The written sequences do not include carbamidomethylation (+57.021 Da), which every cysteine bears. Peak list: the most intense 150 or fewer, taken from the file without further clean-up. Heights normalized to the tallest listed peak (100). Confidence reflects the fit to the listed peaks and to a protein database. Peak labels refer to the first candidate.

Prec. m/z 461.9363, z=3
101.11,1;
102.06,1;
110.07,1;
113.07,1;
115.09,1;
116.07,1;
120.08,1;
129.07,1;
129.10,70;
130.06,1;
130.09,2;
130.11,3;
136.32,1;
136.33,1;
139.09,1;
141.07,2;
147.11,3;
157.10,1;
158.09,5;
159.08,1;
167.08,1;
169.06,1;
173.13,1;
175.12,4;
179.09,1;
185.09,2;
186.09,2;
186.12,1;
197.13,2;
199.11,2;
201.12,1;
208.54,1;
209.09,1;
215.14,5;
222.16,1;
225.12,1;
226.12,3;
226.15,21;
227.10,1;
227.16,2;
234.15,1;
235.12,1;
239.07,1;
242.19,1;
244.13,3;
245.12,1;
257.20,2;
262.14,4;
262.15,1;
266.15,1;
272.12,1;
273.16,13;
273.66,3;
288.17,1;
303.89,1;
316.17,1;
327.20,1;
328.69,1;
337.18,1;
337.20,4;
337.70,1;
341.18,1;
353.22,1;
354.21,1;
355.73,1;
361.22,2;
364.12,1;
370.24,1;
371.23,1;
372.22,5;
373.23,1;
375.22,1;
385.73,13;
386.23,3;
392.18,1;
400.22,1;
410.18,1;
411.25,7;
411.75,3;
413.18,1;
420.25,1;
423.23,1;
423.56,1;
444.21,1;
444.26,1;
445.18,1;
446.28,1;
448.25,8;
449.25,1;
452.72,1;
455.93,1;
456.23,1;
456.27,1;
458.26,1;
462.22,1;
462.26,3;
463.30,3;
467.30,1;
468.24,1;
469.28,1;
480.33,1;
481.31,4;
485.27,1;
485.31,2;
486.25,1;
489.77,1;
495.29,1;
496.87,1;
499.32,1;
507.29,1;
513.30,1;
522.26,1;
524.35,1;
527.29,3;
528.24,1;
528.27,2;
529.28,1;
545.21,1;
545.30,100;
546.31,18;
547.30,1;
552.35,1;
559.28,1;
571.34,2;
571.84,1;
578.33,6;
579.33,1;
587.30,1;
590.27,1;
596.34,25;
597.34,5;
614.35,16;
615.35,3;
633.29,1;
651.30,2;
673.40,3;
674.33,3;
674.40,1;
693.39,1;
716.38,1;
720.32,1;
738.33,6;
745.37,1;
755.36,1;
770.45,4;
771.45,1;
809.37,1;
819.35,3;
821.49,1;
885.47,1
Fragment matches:
| m/z | ion |
|---|---|
| 101.11 | Imm-K |
| 102.06 | a1 |
| 157.10 | PS-CO internal |
| 158.09 | y1-NH3 |
| 167.08 | PS-H2O internal |
| 175.12 | y1 |
| 185.09 | PS internal |
| 215.14 | a2 |
| 225.12 | b2-H2O |
| 226.15 | PK internal |
| 227.16 | PK internal iso1 |
| 242.19 | LK internal |
| 244.13 | KD internal |
| 245.12 | y2-NH3 |
| 257.20 | KK internal |
| 262.15 | y2 |
| 273.16 | y5(2+) |
| 273.66 | y5(2+) iso1 |
| 328.69 | y6-NH3(2+) |
| 337.20 | y6(2+) |
| 337.70 | y6(2+) iso1 |
| 341.18 | KDP internal |
| 353.22 | b3-H2O |
| 361.22 | y3 |
| 371.23 | b3 |
| 372.22 | KKD internal |
| 373.23 | KKD internal iso1 |
| 385.73 | y7(2+) |
| 386.23 | y7(2+) iso1 |
| 411.25 | b7-H2O(2+) |
| 411.75 | b7-H2O(2+) iso1 |
| 420.25 | b7(2+) |
| 448.25 | y4 |
| 449.25 | y4 iso1 |
| 455.93 | parent-H2O(3+) |
| 456.27 | parent-H2O(3+) iso1 |
| 469.28 | KKDP internal |
| 481.31 | b4-H2O |
| 485.31 | LKKD internal |
| 499.32 | b4 |
| 507.29 | y9(2+) |
| 527.29 | y5-H2O |
| 528.27 | y5-NH3 |
| 529.28 | y5-NH3 iso1 |
| 545.30 | y5 |
| 546.31 | y5 iso1 |
| 547.30 | y5 iso2 |
| 571.34 | y10(2+) |
| 571.84 | y10(2+) iso1 |
| 596.34 | b5-H2O |
| 597.34 | b5-H2O iso1 |
| 614.35 | b5 |
| 615.35 | b5 iso1 |
| 673.40 | y6 |
| 674.40 | y6 iso1 |
| 693.39 | b6-H2O |
| 770.45 | y7 |
| 771.45 | y7 iso1 |
| 821.49 | b7-H2O |
| 885.47 | y8 |
ID: ELKKDPKPSVSR (prob. 99%)
Mods: none
Chemical formula: C60H106N18O19
Explained intensity: 65%
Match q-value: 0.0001
From protein: Microtubule-associated protein 1S (MAP1S, Q66K74)
Neutral mass: 1382.787 Da
Probably co-isolated: NASEM[+15.9949]IDK, charge 2, m/z 462.21; its peaks: y1 147.11, b2 186.09, y2 262.14, y3 375.22, y4 522.26, y5 651.30, y6 738.33, y7 809.37

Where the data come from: The sample comes from Homo sapiens. The sample: material: right atrium biopsy; clinical group: mitral valve regurgitation; fraction: 4. The digestion used trypsin. Instrument: Q Exactive; fragmentation: HCD.